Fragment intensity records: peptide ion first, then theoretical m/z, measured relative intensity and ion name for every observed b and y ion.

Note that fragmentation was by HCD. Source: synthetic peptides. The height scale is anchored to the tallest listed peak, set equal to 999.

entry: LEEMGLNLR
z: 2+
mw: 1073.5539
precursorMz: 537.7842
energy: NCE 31
mz: [175.1190, 243.1339, 288.2030, 352.1996, 372.1765, 402.2459, 416.7209, 503.2170, 515.3300, 560.2385, 572.3515, 673.3225, 703.3920, 832.4346, 900.4495, 961.4772]
h: [246, 541, 113, 25, 218, 128, 17, 5, 69, 9, 619, 2, 450, 999, 9, 270]
label: ["y1+", "b2+", "y2+", "y6++", "b3+", "y3+", "y7++", "b4+", "y4+", "b5+", "y5+", "b6+", "y6+", "y7+", "b8+", "y8+"]

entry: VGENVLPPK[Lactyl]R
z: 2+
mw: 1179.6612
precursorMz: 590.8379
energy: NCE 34
mz: [157.0972, 175.1190, 286.1397, 400.1827, 472.2878, 499.2511, 569.3406, 612.3351, 682.4246, 781.4930, 895.5359, 1081.6000]
h: [68, 200, 25, 100, 39, 59, 999, 22, 438, 104, 102, 54]
label: ["b2+", "y1+", "b3+", "b4+", "y3+", "b5+", "y4+", "b6+", "y5+", "y6+", "y7+", "y9+"]

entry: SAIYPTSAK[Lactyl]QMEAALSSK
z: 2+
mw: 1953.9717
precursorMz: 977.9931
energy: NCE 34
mz: [147.1128, 159.0764, 272.1605, 321.1768, 434.2609, 705.3777, 760.8849, 836.4182, 964.4768, 1164.5929, 1235.6300, 1322.6620, 1520.7625]
h: [346, 209, 999, 349, 141, 241, 412, 703, 742, 252, 322, 314, 952]
label: ["y1+", "b2+", "b3+", "y3+", "y4+", "y7+", "y14++", "y8+", "y9+", "y10+", "y11+", "y12+", "y14+"]